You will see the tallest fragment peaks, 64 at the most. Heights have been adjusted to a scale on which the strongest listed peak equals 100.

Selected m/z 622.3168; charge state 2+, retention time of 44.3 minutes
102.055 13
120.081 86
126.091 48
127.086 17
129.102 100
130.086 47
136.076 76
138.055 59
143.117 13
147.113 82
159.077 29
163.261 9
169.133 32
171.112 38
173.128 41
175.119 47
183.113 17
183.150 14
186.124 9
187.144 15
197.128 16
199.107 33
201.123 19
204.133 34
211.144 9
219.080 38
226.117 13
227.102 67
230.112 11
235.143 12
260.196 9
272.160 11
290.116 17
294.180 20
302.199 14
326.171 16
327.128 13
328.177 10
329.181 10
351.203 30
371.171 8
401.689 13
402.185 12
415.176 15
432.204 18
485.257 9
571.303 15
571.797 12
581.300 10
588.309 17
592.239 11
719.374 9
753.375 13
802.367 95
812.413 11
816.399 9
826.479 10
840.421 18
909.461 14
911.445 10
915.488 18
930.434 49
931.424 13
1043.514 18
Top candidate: VTLGAPLC[+57.0215]PC[+57.0215]R
Posterior probability: 0.99
Elemental formula: C52H90N16O15S2
Theoretical neutral mass: 1242.6213 Da
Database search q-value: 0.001
Protein: ferredoxin:thioredoxin reductase (FtrB, B7FYD7)
Protein's organism: Phaeodactylum tricornutum
Stretches of unproven order: V1-T2, G4-A5, P6-L7, P9-C10
Peak labels: 802.367 [y6+] | 930.434 [y8+] | 175.119 [y1+] | 173.128 [a2+] | 201.123 [b2+] | 1043.514 [y9+] | 432.204 [y3+] | 183.113 [b2-H2O+] | 415.176 [y3-NH3+] | 401.689 [y6++] | 226.117 [int(GAP)] | 592.239 [y4+] | 272.160 [int(TLG)]

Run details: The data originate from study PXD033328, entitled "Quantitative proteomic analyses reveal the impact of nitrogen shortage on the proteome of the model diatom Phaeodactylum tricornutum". Sample source (organism): Phaeodactylum tricornutum. The sample: strain: Pt1 CCMP2561; material: cells; time: 7 days. The proteins were cleaved with trypsin. Mass spectrometer: Q Exactive HF. Fragmentation method: HCD.